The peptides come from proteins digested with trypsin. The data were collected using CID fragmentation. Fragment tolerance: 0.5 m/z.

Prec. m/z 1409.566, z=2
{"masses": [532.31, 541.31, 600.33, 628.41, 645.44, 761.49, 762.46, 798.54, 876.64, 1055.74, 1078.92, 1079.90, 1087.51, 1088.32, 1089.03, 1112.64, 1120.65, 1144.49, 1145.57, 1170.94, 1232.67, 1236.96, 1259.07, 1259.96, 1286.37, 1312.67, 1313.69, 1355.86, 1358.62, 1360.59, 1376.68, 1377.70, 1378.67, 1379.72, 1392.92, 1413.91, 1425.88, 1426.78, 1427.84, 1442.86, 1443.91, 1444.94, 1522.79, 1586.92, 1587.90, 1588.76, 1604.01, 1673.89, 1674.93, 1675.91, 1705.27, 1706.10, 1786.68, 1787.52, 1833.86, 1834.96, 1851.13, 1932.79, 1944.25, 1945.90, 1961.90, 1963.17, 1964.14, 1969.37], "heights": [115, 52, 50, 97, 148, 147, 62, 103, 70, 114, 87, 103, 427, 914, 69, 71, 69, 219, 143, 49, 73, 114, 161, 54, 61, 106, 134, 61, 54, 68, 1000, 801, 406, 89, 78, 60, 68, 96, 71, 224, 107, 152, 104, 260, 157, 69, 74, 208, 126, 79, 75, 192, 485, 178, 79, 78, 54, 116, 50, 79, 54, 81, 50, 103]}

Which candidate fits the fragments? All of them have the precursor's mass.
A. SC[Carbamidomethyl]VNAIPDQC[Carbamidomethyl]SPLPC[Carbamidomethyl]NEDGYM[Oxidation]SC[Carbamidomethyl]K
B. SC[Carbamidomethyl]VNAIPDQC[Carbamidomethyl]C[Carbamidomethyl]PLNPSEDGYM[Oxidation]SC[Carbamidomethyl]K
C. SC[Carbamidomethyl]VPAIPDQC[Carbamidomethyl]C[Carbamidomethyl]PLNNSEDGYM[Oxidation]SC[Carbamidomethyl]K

Answer: A
Per candidate, the matched b and y ions number 16 for A, 12 for B and 7 for C.

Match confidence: 99%
Matched peaks:
m/z 541.31: y(4)
m/z 761.49: y(6)
m/z 876.64: y(7)
m/z 1376.68: y(11)
m/z 1586.92: y(13)
m/z 1673.89: y(14)
m/z 1833.86: y(15)
m/z 1961.90: y(16)
m/z 1087.51: y(18) 2+
m/z 1236.96: y(21) 2+
m/z 1286.37: y(22) 2+
m/z 532.31: b(5)
m/z 645.44: b(6)
m/z 1232.67: b(11)
m/z 1442.86: b(13)
m/z 1358.62: y(11)-H2O
m/z 628.41: b(6)-NH3
m/z 1312.67: b(12)-NH3
m/z 1425.88: b(13)-NH3
m/z 1522.79: b(14)-NH3
m/z 762.46: y(6) M+1
m/z 1377.70: y(11) M+1
m/z 1443.91: b(13) M+1
m/z 1587.90: y(13) M+1
m/z 1674.93: y(14) M+1
m/z 1834.96: y(15) M+1